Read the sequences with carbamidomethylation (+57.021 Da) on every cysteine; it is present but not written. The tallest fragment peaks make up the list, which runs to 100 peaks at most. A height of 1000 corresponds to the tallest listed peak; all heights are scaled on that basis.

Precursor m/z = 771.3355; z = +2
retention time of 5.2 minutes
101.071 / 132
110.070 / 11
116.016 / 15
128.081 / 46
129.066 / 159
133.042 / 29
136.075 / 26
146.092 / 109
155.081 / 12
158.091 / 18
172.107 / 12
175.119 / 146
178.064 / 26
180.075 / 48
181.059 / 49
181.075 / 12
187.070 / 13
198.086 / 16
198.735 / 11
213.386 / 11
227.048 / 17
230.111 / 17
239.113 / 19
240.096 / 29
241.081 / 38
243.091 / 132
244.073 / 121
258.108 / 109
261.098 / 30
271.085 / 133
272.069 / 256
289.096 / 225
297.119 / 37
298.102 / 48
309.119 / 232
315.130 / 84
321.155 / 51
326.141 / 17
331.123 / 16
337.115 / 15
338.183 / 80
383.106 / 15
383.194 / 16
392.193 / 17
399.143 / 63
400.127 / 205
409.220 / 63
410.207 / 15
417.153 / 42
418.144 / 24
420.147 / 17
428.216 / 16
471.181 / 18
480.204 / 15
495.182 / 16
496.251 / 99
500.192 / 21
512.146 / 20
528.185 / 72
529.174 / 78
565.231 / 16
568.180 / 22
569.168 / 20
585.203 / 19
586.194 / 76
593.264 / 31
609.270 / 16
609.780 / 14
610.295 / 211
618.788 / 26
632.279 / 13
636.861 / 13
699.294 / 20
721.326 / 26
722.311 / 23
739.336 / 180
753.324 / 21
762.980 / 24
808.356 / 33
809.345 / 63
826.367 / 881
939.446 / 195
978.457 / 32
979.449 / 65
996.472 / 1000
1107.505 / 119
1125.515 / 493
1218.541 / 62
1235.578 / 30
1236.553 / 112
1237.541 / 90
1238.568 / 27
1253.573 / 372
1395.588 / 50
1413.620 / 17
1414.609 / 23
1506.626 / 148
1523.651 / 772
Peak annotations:
| m/z | ion |
|---|---|
| 101.07 | a1 |
| 133.04 | imm(C(cam)) |
| 136.08 | imm(Y) |
| 158.09 | y1-NH3 |
| 175.12 | y1 |
| 187.07 | internal-EG |
| 230.11 | internal-QE-CO |
| 240.10 | internal-QE-H2O |
| 258.11 | internal-QE |
| 261.10 | a2 |
| 271.09 | b2-H2O |
| 272.07 | b2-NH3 |
| 289.10 | b2 |
| 297.12 | internal-QEG-H2O |
| 315.13 | internal-QEG |
| 321.16 | y2-NH3 |
| 331.12 | internal-SEN |
| 338.18 | y2 |
| 392.19 | y3-NH3 |
| 399.14 | b3-H2O |
| 400.13 | b3-NH3 |
| 409.22 | y3 |
| 417.15 | b3 |
| 428.22 | internal-QEGL |
| 496.25 | y4 |
| 528.19 | b4-H2O |
| 529.17 | b4-NH3 |
| 585.20 | b5-H2O |
| 586.19 | b5-NH3 |
| 593.26 | y5-NH3 |
| 610.30 | y5 |
| 721.33 | y6-H2O |
| 722.31 | y6-NH3 |
| 739.34 | y6 |
| 808.36 | y7-H2O |
| 809.35 | y7-NH3 |
| 826.37 | y7 |
| 939.45 | y8 |
| 978.46 | y9-H2O |
| 979.45 | y9-NH3 |
| 996.47 | y9 |
| 1107.51 | y10-H2O |
| 1125.52 | y10 |
| 1236.55 | y11-NH3 |
| 1253.57 | y11 |
| 1395.59 | y12-H2O |
Proposed peptide: QCQEGLSENSAYR (confidence 99%)
Chemical formula: C61H96N20O25S | Calculated monoisotopic mass: 1540.6576 Da | Precursor mass error: -0.8 ppm | Precursor neutral mass: 1540.656 Da

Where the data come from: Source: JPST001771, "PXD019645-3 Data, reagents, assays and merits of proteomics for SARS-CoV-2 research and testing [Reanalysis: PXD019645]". Experimental condition: material: cells. The protein sample was treated with trypsin for digestion. Source instrument: Orbitrap Fusion Lumos.